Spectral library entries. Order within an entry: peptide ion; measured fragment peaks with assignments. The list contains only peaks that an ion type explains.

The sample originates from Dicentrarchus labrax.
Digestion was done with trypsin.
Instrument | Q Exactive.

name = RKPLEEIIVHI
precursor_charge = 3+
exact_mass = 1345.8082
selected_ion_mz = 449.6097
[102.055, 15] [immonium E], [110.071, 100] [immonium H], [112.087, 4] [immonium R-NH3], [132.102, 4] [y1], [251.149, 5] [y2-H2O], [269.160, 42] [y2], [285.202, 8] [b2], [350.218, 9] [y3-H2O], [368.228, 12] [y3], [377.214, 7] [b6^2+],
[424.751, 3] [b7-H2O^2+], [433.757, 15] [b7^2+], [467.344, 6] [a4], [481.312, 11] [y4], [490.299, 4] [b8^2+], [495.339, 6] [b4], [594.396, 4] [y5], [624.379, 6] [b5], [723.435, 4] [y6], [725.425, 4] [a6],
[753.425, 10] [b6], [866.508, 9] [b7], [979.590, 8] [b8]
//
Estimated confidence: firm